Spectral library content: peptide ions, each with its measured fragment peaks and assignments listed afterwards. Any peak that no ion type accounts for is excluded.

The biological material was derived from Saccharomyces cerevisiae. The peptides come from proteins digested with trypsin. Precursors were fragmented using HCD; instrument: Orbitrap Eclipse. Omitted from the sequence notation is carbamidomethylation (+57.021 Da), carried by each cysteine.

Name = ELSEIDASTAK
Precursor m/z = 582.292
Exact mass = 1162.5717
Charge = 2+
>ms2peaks
[199.070:13] (internal SE-H2O)
[215.138:61] (a2)
[217.081:21] (internal SE)
[225.123:13] (b2-H2O)
[477.266:27] (y5)
[592.292:65] (y6)
[705.376:63] (y7)
[834.418:18] (y8)
[921.450:100] (y9)
ID confidence: 99%

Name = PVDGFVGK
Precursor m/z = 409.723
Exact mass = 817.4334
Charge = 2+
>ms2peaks
[169.133:100] (a2)
[186.123:16] (y2-H2O)
[204.133:69] (y2)
[303.202:22] (y3)
[312.151:18] (b3)
[320.124:37] (internal DGF)
[622.316:79] (y6)
[721.384:50] (y7)
ID confidence: 99%

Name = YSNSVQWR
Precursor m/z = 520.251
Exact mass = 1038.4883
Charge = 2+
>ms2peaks
[175.118:24] (y1)
[223.107:42] (a2)
[251.103:23] (b2)
[361.198:18] (y2)
[452.182:11] (b4)
[489.255:40] (y3)
[588.325:31] (y4)
[675.356:57] (y5)
[772.368:16] (y6-NH3)
[789.399:100] (y6)
[858.416:14] (y7-H2O)
[859.410:22] (y7-NH3)
[876.432:83] (y7)
ID confidence: 99%

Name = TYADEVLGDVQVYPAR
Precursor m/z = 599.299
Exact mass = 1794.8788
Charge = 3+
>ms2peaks
[175.119:13] (y1)
[200.140:27] (internal VQ-CO)
[228.133:15] (internal VQ)
[237.123:35] (a2)
[343.209:36] (y3)
[506.271:69] (y4)
[605.339:100] (y5)
[661.284:18] (b6-H2O)
[679.293:21] (b6)
[716.374:33] (y6-NH3)
[733.396:61] (y6)
[964.431:33] (b9)
[1004.512:20] (y9)
ID confidence: 99%